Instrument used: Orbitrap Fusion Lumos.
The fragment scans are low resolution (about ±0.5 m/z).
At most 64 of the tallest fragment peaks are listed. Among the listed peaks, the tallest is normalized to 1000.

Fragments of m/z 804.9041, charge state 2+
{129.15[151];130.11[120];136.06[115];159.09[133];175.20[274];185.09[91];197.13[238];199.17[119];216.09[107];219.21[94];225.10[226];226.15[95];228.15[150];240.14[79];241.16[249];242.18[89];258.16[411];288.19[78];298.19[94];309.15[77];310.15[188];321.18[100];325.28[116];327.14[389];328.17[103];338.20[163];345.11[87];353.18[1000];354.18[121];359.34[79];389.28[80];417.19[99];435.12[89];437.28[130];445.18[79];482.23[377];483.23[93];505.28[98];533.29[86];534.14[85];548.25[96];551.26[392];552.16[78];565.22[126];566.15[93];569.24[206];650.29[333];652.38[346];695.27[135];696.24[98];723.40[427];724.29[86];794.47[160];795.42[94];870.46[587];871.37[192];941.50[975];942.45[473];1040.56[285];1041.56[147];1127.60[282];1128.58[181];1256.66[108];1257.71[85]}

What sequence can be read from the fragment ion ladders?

The precursor appears at m/z 804.9041 with charge 2+; its neutral mass is 1607.794 Da.

Reading the y ions from the C-terminus, with water plus a proton (19.018) as the start:
y1 175.20: +156.18 = R
y2 338.20: +163.00 = Y
y3 437.28: +99.08 = V
y4 565.22: +127.94 = K/Q
y5 652.38: +87.16 = S
y6 723.40: +71.02 = A
y7 870.46: +147.06 = F
y8 941.50: +71.04 = A
y9 1040.56: +99.06 = V
y10 1127.60: +87.04 = S
y11 1256.66: +129.06 = E
Subtract the last y ion from the whole peptide (MH+): 352.14 = a stretch that the mass alone does not identify

Here is the b series, read from the N-terminus and starting from a proton (1.007):
b2 225.10: +224.09 = maybe H + S; order not shown
b3 353.18: +128.08 = K/Q
b4 482.23: +129.05 = E
b5 569.24: +87.01 = S

These steps get as far as <gap 224.09>(K/Q)ESVAFAS(K/Q)VYR, leaving the gaps open.

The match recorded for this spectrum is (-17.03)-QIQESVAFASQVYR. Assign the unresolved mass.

224.09 Da is (-17.03)-QI, whose residues add up to 224.116.
The peptide's calculated mass is 1607.794 Da.

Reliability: confident, 99%
Assignments: 136.06 (imm(Y)), 175.20 (y1), 197.13 (a2), 225.10 (b2), 321.18 (y2-17), 325.28 (a3), 338.20 (y2), 353.18 (b3), 354.18 (b3 isotope), 437.28 (y3), 482.23 (b4), 483.23 (b4 isotope), 551.26 (b5-18), 565.22 (y4), 569.24 (b5), 650.29 (b6-18), 652.38 (y5), 723.40 (y6), 724.29 (y6 isotope), 870.46 (y7), 871.37 (y7 isotope), 941.50 (y8), 942.45 (y8 isotope), 1040.56 (y9), 1041.56 (y9 isotope), 1127.60 (y10), 1128.58 (y10 isotope), 1256.66 (y11), 1257.71 (y11 isotope)